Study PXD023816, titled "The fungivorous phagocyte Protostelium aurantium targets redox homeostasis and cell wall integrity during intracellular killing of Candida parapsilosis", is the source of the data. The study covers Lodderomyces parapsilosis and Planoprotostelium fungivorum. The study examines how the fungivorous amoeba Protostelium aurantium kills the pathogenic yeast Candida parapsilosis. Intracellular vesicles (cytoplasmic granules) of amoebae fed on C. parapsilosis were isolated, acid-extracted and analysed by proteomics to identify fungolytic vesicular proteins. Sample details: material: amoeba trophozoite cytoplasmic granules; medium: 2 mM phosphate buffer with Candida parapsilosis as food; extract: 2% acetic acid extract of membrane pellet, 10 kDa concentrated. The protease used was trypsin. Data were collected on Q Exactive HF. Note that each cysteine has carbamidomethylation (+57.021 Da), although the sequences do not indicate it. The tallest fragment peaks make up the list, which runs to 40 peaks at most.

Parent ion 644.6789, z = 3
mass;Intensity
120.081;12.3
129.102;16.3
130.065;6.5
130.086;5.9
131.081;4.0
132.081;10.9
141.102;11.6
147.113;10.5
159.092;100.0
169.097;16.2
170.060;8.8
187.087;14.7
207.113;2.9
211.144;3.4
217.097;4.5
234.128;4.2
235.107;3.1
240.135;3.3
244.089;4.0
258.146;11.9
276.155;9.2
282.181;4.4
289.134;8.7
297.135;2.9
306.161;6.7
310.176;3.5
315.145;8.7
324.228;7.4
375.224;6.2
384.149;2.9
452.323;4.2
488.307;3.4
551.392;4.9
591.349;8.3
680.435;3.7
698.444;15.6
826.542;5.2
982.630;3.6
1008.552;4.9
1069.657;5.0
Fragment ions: immonium W = 159.092, y1-H2O = 129.102, y6 = 698.444, immonium F = 120.081, y2-H2O = 258.146, y1 = 147.113, y2 = 276.155, b3 = 315.145, PLL internal = 324.228, y3 = 375.224, y1-NH3 = 130.086, y7 = 826.542, y10 = 1069.657, FS-H2O internal = 217.097, KPLL internal = 452.323, y6-H2O = 680.435, y9 = 982.630, y4 = 488.307, PL internal = 211.144, FS internal = 235.107, FS-CO internal = 207.113, b3-H2O = 297.135
Top candidate: GAWFSADGASGVKPLLVEK
Confidence: 99%
Mods: none; Formula: C89H138N22O26; Precursor mass error: -0.2 ppm; Protein: Ice nucleation protein (PROFUN_00189, A0A2P6P0Y4); Residues: 216-234; Measured neutral mass: 1931.015 Da; Residues whose order the peaks leave open: G1-W3, F4-A9, G11-V12, P14-L15